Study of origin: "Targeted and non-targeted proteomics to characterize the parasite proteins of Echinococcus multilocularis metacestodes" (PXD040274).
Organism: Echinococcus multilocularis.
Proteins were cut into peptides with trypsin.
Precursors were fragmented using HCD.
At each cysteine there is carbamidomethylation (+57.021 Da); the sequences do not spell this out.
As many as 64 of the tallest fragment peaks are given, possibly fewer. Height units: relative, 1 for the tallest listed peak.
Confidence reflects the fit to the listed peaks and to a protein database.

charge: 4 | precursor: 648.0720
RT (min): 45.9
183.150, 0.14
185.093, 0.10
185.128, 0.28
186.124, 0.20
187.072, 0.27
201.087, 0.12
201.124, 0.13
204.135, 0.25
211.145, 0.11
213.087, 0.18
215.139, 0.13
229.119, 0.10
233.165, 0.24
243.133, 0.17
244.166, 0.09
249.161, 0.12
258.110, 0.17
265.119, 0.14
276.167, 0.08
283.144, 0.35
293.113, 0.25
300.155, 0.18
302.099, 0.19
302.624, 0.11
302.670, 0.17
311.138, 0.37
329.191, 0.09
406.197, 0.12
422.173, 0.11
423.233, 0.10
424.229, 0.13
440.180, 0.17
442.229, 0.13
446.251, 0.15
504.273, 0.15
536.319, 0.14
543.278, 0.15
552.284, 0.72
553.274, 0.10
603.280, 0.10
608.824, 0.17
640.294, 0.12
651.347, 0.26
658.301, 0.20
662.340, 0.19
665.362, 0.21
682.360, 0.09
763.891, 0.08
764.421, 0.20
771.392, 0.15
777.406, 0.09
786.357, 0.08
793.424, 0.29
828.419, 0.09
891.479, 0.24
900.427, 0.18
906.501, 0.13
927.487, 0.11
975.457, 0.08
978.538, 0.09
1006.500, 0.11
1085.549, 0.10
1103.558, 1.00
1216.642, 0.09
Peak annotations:
- 204.135: y2
- 662.340: y6
- 891.479: y8
- 1006.500: y9
- 1103.558: y10
- 552.284: y10++
- 1216.642: y11
- 608.824: y11++
- 682.360: y12++
- 763.891: y13++
- 828.419: y14++
- 185.128: b2
- 300.155: b3
- 442.229: b5
- 658.301: b7
- 186.124: y2-H2O
- 543.278: y5-H2O
- 1085.549: y10-H2O
- 640.294: b7-H2O
- 258.110: int. DAA
- 406.197: int. YLE
- 422.173: int. EYF-H2O
- 440.180: int. EYF
Sequence: ALDAAESYLEYFLPDTKTDIEGK [confident]
PTMs: none
Elemental formula: C117H177N25O41
Calculated mass: 2588.2534 Da
Precursor mass error: +2.1 ppm
Matched intensity: 44%
Cleavages seen: 13 of 22
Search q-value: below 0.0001
From protein: Sj ts4 protein (EmuJ_000393000, A0A068XWY5)
Taxon: Echinococcus multilocularis
Measured neutral mass: 2588.259 Da
Residues whose order the peaks leave open: A1-L2, E6-S7, Y8-L9, T16-K17, T18-E21, G22-K23
Further peaks fit a co-eluting peptide: VAGTFIGNTTAIQELFTR, 3+, precursor 647.02. Ions: y2 276.167, y3 423.233, y4 536.319, y5 665.362, y6 793.424, y7 906.501